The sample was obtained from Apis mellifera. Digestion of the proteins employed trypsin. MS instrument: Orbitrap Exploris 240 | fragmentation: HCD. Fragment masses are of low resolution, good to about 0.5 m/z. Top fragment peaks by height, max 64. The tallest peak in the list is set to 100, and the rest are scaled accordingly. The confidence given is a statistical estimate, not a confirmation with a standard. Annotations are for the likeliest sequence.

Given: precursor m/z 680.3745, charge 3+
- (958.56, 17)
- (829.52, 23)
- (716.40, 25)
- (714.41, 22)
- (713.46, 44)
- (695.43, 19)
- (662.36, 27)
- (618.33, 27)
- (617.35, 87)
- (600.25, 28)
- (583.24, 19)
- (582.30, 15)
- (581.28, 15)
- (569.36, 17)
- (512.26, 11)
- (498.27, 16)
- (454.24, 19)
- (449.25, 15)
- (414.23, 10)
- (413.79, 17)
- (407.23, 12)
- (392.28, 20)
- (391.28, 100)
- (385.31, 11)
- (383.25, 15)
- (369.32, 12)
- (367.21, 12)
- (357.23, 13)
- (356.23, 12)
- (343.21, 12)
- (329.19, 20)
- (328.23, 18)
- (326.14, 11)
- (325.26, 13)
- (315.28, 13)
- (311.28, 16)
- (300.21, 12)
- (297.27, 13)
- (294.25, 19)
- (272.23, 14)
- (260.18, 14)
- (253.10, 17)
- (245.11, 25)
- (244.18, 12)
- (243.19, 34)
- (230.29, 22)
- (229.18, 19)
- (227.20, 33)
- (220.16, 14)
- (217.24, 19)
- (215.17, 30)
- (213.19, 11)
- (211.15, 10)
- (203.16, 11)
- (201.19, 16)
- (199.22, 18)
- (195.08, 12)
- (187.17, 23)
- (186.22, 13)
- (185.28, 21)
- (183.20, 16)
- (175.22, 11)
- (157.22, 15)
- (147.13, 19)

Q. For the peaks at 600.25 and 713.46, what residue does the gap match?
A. Gap: 113.21 | Match: leucine or isoleucine (L/I) | Residue mass: 113.08

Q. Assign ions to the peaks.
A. y(1) (147.13), y(2) (294.25), y(3) (391.28), y(5) (617.35), y(6) (716.40), y(7) (829.52), y(8) (958.56), b(3) (329.19), b(6) (600.25), b(7) (713.46), b(9)(2+) (449.25), b(13)(2+) (662.36), b(5)-NH3 (512.26), b(6)-H2O (582.30), b(6)-NH3 (583.24), y(3) isotope (392.28), y(5) isotope (618.33), b(7) isotope (714.41)

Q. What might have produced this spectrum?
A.
- QEAAEAIIAALEIVPEPFK (prob. 99%)

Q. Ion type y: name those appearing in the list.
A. y1, y2, y3, y5, y6, y7 and y8.